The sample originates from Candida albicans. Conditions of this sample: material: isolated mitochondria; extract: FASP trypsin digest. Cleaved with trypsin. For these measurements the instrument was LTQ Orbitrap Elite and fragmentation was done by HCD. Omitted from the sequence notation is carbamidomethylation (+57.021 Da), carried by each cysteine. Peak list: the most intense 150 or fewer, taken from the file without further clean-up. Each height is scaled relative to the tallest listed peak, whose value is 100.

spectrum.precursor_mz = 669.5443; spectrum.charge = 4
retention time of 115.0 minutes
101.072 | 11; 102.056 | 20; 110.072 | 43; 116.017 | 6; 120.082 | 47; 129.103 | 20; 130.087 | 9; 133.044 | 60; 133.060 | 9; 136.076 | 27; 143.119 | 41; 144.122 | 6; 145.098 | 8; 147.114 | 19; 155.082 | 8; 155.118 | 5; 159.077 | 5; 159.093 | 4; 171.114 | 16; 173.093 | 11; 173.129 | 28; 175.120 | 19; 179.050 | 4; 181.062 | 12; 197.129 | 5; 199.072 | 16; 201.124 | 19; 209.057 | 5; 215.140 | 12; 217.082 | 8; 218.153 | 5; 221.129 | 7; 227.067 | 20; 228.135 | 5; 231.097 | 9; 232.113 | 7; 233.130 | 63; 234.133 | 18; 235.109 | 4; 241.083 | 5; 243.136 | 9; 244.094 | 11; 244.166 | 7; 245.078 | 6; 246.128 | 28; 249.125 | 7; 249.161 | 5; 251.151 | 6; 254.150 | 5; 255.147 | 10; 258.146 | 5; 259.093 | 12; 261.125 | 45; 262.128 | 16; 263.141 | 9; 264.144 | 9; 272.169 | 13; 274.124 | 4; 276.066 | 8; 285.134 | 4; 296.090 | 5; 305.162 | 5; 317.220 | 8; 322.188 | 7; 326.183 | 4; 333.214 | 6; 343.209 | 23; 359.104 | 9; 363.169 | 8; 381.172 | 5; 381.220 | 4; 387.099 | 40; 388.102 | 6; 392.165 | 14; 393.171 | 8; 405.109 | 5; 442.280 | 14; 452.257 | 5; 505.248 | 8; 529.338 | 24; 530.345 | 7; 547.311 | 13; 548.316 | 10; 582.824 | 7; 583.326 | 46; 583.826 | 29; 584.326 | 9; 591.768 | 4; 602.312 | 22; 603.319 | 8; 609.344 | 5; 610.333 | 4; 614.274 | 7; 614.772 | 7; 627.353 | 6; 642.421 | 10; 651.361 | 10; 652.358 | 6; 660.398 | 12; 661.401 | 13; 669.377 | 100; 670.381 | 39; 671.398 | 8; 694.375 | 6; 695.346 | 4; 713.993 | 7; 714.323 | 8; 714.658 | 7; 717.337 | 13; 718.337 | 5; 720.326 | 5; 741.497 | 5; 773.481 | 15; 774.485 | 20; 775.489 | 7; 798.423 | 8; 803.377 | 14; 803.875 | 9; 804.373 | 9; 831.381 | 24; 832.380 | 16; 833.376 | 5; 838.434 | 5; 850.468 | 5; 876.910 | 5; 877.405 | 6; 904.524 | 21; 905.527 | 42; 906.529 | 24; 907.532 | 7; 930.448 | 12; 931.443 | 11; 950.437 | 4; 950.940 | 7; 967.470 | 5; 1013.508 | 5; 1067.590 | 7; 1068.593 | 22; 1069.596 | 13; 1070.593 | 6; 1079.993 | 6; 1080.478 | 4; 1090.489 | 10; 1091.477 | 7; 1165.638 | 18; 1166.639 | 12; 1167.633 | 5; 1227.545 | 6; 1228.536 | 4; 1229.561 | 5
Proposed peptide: EDCIEEFFHLQHCVNDCVAPR
ID confidence: secure, 99%
PTMs: only the fixed ones
Monoisotopic mass: 2674.1363 Da
Precursor mass error: +4.4 ppm
Intensity explained: 29%
Bond coverage: 15 of 20
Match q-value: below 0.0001
Measured neutral mass: 2674.148 Da
Order taken from the database: E1-D2, I4-E6, H9-Q11
Explained peaks: 101.072 (immonium Q) | 102.056 (a(1)) | 110.072 (immonium H) | 120.082 (immonium F) | 133.044 (immonium C(cam)) | 175.120 (y(1)) | 217.082 (a(2)) | 227.067 (b(2)-H2O) | 245.078 (b(2)) | 255.147 (y(2)-NH3) | 272.169 (y(2)) | 326.183 (y(3)-NH3) | 343.209 (y(3)) | 387.099 (b(3)-H2O) | 388.102 (b(3)-H2O M+1) | 405.109 (b(3)) | 442.280 (y(4)) | 602.312 (y(5)) | 603.319 (y(5) M+1) | 614.274 (y(10)++) | 614.772 (y(10)++ M+1) | 717.337 (y(6)) | 718.337 (y(6) M+1) | 803.377 (y(13)++) | 803.875 (y(13)++ M+1) | 804.373 (y(13)++ M+2) | 831.381 (y(7)) | 832.380 (y(7) M+1) | 833.376 (y(7) M+2) | 876.910 (y(14)++) | 877.405 (y(14)++ M+1) | 930.448 (y(8)) | 931.443 (y(8) M+1) | 950.437 (y(15)++) | 950.940 (y(15)++ M+1) | 1090.489 (y(9)) | 1227.545 (y(10))